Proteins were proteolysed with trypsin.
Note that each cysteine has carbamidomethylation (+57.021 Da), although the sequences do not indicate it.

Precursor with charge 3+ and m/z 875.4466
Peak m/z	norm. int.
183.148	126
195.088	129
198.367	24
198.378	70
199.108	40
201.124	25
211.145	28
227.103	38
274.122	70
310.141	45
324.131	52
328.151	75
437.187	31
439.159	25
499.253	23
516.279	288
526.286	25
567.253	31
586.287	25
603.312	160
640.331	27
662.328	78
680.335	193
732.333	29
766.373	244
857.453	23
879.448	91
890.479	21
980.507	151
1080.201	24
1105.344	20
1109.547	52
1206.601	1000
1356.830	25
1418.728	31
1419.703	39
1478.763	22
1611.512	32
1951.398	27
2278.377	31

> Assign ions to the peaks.
y5 (516.28), y6 (603.31), y7 (766.37), y8 (879.45), y9 (980.51), y10 (1109.55), y11 (1206.60), y13 (1419.70), b2 (195.09), b3 (324.13), b4 (439.16), b5 (567.25), b6 (680.34), b8 (890.48), b13 (1418.73), y2-NH3 (201.12), y5-NH3 (499.25), y6-NH3 (586.29), b6-H2O (662.33), IP-CO internal (183.15), PE-CO internal (199.11), IP internal (211.15), PE internal (227.10), PET-H2O internal (310.14), PET internal (328.15), PISID internal (526.29), PISIDN internal (640.33)

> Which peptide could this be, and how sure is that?
#1 GHEDKIPISIDNVPETIYSPSNAK: 99%

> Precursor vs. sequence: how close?
The computed m/z is 875.4449; the error is therefore +1.9 ppm.

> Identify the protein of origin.
serine--tRNA ligase (G4VIZ9), residues 481 to 504.

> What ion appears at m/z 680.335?
Identity of m/z 680.335: b6 - the first 6 residues (GHEDKI), charge 1+.

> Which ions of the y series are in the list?
y5, y6, y7, y8, y9, y10, y11 and y13.